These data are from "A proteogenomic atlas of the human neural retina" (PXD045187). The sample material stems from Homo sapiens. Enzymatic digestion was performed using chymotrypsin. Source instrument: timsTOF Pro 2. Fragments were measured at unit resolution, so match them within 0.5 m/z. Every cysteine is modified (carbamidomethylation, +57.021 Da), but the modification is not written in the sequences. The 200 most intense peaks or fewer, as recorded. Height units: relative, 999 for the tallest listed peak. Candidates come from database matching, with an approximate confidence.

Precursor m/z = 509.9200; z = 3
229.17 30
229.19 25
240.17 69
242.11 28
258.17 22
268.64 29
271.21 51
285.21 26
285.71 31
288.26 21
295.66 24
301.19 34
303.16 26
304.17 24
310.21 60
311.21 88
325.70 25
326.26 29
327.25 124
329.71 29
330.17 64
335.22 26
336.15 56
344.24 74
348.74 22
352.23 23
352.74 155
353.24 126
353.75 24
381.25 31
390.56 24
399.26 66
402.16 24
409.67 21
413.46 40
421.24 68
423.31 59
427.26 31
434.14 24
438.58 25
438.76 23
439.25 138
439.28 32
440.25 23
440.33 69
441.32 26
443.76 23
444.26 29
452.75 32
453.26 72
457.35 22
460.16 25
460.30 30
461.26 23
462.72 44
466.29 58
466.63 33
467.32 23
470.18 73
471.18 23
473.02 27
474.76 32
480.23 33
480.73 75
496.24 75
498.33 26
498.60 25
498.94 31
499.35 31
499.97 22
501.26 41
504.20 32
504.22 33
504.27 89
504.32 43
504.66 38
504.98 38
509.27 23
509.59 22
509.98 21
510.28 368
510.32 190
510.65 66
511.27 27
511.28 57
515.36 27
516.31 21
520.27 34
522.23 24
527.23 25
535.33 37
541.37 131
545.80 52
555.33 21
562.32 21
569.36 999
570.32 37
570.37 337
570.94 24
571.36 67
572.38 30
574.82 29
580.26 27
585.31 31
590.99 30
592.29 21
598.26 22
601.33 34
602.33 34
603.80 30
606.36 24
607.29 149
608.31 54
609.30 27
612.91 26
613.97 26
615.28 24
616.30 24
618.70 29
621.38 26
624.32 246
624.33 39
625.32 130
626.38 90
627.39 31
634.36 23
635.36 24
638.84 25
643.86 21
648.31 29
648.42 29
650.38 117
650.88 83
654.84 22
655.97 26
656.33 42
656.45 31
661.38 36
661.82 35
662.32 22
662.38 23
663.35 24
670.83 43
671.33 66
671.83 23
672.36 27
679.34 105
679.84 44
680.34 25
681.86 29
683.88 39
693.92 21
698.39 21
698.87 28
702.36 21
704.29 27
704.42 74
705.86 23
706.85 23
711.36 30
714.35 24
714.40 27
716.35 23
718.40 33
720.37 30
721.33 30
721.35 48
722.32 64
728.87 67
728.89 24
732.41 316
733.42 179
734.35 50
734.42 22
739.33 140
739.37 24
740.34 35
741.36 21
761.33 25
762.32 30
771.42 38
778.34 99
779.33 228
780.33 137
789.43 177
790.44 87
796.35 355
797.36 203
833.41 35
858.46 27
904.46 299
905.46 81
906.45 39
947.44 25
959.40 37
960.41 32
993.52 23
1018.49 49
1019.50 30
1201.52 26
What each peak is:
mz,ion
439.25,y3 +EKY
624.32,y5 +NA
739.33,y6 +D
796.35,y7 +G
959.40,y8 +Y
679.34,y11^2+ +RLE
327.25,b3 +AVR
569.36,b5 +LE
732.41,b6 +Y
789.43,b7 +G
904.46,b8 +D
1018.49,b9 +N
607.29,y5-NH3
778.34,y7-H2O
779.33,y7-NH3
541.37,a5
504.27,p-H2O^3+
570.32,b5 13C
608.31,y5-NH3 13C
733.42,b6 13C
780.33,y7-NH3 13C
790.44,b7 13C
797.36,y7 13C
905.46,b8 13C
1019.50,b9 13C
Interpretation: AVRLEYGDNAEKY
Reliability: 99%
Formula: C67H102N18O23 | Precursor mass error: +1.1 ppm | Bond coverage: 8 of 12 | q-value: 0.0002 | Taxon: Homo sapiens | Neutral mass: 1526.738 Da | Residues whose order the peaks leave open: A1-V2, L4-E5, E11-Y13